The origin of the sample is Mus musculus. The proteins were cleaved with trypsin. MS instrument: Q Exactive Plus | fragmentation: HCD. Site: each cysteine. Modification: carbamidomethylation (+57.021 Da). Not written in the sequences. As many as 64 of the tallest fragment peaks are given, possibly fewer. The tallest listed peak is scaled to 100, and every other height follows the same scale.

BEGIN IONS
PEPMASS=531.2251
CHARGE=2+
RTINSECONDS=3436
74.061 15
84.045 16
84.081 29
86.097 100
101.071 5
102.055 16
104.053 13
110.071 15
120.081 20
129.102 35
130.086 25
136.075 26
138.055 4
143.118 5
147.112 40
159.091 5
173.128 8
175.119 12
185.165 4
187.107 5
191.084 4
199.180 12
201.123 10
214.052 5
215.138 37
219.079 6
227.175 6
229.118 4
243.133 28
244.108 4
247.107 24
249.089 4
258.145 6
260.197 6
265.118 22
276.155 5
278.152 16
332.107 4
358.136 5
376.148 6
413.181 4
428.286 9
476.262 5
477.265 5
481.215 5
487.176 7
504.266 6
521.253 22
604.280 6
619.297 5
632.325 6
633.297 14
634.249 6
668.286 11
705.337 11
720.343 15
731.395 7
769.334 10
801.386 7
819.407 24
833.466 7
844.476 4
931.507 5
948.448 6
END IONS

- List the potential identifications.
  EYTM(+15.99)GWMK
ID confidence: 99%

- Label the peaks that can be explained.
  74.061: Imm-T, 84.045: Imm-E-18, 84.081: Imm-K-17, 102.055: a1, 104.053: Imm-M, 129.102: y1-18, 130.086: y1-17, 136.075: Imm-Y, 147.112: y1, 159.091: Imm-W, 265.118: a2, 278.152: y2, 376.148: b3-18, 521.253: y4, 668.286: y5, 705.337: y6-64, 769.334: y6